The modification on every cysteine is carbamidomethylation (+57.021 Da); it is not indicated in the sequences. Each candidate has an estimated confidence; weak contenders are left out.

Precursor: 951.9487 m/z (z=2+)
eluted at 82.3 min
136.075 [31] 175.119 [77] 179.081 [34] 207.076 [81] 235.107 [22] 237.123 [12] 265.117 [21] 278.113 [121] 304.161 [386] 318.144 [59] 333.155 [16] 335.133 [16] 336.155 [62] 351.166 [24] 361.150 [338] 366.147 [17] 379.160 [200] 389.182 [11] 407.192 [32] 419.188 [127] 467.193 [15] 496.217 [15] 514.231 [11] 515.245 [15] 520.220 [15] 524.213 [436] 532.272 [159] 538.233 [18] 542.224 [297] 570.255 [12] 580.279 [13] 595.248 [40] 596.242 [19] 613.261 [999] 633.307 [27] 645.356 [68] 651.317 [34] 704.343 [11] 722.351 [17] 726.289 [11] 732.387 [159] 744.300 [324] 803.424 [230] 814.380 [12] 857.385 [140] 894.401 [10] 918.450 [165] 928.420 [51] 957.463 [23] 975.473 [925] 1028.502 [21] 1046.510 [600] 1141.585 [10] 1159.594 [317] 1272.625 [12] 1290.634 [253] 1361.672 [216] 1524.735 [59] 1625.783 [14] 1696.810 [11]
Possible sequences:
- [Carbamyl]-YATYAMLAGDASILDER - probable, 90%
Molecular formula: C82H127N21O29S | Calculated mass: 1901.8829 Da | Intensity explained: 97% | Protein match: Allophycocyanin beta chain (apcB, Q01952) | Organism: Synechocystis sp.
Ions assigned:
ion	m/z
y1 +R	175.12
y2 +E	304.16
y3 +D	419.19
y4 +L	532.27
y5 +I	645.36
y6 +S	732.39
y7 +A	803.42
y8 +D	918.45
y9 +G	975.47
y10 +A	1046.51
y11 +L	1159.59
y12 +M	1290.63
y13 +A	1361.67
y14 +Y	1524.74
y15 +T	1625.78
y16 +A	1696.81
b1 +[Carbamyl]-Y	207.08
b2 +A	278.11
b3 +T	379.16
b4 +Y	542.22
b5 +A	613.26
b6 +M	744.30
b7 +L	857.39
b8 +A	928.42
y4-NH3	515.25
y9-H2O	957.46
y10-H2O	1028.50
y11-H2O	1141.59
y12-H2O	1272.63
b3-H2O	361.15
b4-H2O	524.21
b5-H2O	595.25
b6-H2O	726.29
a1	179.08
a3	351.17
a4	514.23
YA internal	235.11
TY-CO internal	237.12
TY internal	265.12
ATY-H2O internal	318.14
ATY internal	336.16
YAM internal	366.15
ATYA internal	407.19
TYAM internal	467.19
imm(Y)	136.08

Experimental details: The analysed material came from Synechocystis sp. PCC 6803 substr. GT-S. The proteins underwent trypsin digestion. Instrument of acquisition: Q Exactive HF.